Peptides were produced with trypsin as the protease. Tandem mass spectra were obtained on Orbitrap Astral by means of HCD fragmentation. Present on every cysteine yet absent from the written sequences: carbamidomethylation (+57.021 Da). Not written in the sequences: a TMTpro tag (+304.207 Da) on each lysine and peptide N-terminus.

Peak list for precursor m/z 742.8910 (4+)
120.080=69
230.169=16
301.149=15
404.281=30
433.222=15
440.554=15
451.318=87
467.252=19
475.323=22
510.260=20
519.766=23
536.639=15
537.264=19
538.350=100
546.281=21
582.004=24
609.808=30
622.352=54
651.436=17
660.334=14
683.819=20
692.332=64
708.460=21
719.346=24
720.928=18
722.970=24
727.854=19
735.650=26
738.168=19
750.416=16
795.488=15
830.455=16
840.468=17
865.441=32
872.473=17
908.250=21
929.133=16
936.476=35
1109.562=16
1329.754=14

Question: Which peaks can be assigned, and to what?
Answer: [(120.080, "imm(F)"), (301.149, "internal-TAQ"), (404.281, "b1"), (451.318, "y1"), (475.323, "b2"), (538.350, "y2"), (622.352, "b3"), (651.436, "y3"), (708.460, "y4"), (750.416, "b4"), (795.488, "y5"), (865.441, "b5"), (872.473, "b6-CH4SO"), (936.476, "b6")]

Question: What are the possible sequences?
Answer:
1) VAM[+15.9949]QDATAQM[+15.9949]AMLQFISSGLSK | 95%

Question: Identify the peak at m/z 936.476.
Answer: m/z 936.476 represents b6, namely the first 6 residues (VAMQDA), charge 1+.

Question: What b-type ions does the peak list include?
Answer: b1, b2, b3, b4, b5 and b6.

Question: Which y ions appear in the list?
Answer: y1, y2, y3, y4 and y5.

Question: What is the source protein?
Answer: Aconitate hydratase, mitochondrial (ACO2, Q99798), residues 96 to 117.